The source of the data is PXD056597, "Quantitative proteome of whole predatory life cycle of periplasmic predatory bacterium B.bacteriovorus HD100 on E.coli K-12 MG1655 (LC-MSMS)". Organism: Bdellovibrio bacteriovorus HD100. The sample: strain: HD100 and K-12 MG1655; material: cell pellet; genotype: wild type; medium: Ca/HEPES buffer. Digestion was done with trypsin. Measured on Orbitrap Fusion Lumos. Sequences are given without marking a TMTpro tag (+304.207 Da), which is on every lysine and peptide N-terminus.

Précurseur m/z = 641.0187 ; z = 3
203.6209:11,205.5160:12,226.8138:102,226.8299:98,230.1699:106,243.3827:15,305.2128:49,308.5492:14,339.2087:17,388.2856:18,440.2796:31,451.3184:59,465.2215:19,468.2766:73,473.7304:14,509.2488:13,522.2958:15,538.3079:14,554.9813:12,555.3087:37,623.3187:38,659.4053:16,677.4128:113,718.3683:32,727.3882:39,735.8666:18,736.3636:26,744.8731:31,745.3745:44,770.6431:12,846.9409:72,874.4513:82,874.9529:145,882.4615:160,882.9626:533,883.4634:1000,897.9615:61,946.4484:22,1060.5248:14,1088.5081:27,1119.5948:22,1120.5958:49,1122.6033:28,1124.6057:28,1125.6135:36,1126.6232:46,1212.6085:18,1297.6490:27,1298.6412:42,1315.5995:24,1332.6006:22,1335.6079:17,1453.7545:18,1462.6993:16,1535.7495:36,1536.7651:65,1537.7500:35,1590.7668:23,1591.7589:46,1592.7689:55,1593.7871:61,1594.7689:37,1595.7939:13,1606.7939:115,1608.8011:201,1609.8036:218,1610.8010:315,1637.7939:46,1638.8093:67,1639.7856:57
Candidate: YSYNNAARPEK
Confidence in the match: 90%
Mods: only the fixed ones
Monoisotopic mass: 1920.0351 Da
Error: -0.4 ppm
Explained intensity: 11%
Cleavages seen: 6 of 10
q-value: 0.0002
Protein's organism: Bdellovibrio bacteriovorus
Precursor neutral mass: 1920.034 Da
Stretches of unproven order: A6-R8, P9-E10
Peak annotations:
305.21	tag ion
339.21	y(3)^2+
440.28	a(1)
451.32	y(1)
468.28	b(1)
555.31	b(2)
659.41	y(3)-H2O
677.41	y(3)
718.37	b(3)
727.39	y(10)^2+
735.87	b(10)^2+
736.36	b(10)^2+ M+1
946.45	b(5)
1453.75	y(10)